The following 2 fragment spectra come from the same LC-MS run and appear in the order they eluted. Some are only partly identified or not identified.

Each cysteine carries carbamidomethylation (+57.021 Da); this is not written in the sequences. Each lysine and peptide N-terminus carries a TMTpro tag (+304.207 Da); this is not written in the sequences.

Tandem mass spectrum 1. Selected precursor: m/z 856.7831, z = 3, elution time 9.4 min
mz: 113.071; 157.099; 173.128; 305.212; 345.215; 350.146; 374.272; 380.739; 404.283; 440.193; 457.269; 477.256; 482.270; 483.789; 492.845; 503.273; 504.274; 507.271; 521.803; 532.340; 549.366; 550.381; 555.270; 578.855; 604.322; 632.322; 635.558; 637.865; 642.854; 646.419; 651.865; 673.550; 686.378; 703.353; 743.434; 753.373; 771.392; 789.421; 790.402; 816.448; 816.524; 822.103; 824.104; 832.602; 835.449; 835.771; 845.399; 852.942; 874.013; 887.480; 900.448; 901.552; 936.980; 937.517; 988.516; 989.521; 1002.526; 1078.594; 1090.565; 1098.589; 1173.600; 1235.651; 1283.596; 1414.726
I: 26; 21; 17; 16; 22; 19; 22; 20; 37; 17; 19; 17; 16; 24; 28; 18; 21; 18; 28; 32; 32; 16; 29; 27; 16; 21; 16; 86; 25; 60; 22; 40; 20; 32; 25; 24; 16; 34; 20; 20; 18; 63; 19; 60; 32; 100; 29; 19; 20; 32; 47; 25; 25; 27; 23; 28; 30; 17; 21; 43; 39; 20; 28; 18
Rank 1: VQRAVCM(+15.99)LSNTTAIAEAWAR [strong]
Theoretical neutral mass: 2567.3273 Da
Labelled peaks: {"305.21": "whole tag", "404.28": "b(1)+", "503.27": "y(4)+", "532.34": "b(2)+", "632.32": "y(5)+", "703.35": "y(6)+", "816.45": "y(7)+", "835.45": "prec-CH4SO+++", "887.48": "y(8)+", "988.52": "y(9)+", "989.52": "y(9)+ isotope"}

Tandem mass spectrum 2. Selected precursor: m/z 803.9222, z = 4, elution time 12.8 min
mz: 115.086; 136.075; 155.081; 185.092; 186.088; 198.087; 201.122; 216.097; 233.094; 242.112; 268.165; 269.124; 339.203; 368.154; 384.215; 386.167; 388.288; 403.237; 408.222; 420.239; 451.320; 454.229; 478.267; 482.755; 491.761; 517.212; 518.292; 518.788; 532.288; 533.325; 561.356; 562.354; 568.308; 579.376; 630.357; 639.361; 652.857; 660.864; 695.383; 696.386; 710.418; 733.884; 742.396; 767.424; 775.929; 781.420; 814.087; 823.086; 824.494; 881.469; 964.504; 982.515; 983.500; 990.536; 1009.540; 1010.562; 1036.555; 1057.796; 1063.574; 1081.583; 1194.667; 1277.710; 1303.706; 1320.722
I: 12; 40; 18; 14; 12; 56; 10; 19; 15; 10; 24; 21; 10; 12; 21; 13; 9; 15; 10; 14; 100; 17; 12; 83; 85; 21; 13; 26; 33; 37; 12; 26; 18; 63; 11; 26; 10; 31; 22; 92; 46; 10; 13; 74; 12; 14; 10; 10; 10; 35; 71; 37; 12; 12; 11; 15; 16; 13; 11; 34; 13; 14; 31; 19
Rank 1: DLYANTVLSGGSTM(+15.99)YPGIADRMQK [moderate]; alternatively DLYANTVLSGGSTMYPGIADRM(+15.99)QK [very weak]
Labelled peaks (best match): {"136.08": "immonium Y", "155.08": "internal PG", "186.09": "internal AN", "198.09": "internal NT-H2O", "201.12": "internal TV", "216.10": "internal NT", "268.17": "internal PGI", "339.20": "internal PGIA", "420.24": "b(1)+", "451.32": "y(1)+", "454.23": "internal PGIAD", "533.33": "b(2)+", "562.35": "y(2)-NH3+", "579.38": "y(2)+", "696.39": "b(3)+", "710.42": "y(3)+", "767.42": "b(4)+", "881.47": "b(5)+", "964.50": "b(6)-H2O+", "982.52": "b(6)+", "1063.57": "b(7)-H2O+", "1081.58": "b(7)+", "1194.67": "b(8)+"}

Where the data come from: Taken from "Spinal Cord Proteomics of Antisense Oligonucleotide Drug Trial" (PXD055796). organism=Homo sapiens. Sample details: run type: fraction series; material: spinal cord tissue; extract: high-pH reversed-phase peptide fraction; fraction: 06. The proteins underwent trypsin digestion. Run on Orbitrap Astral, fragmented with HCD.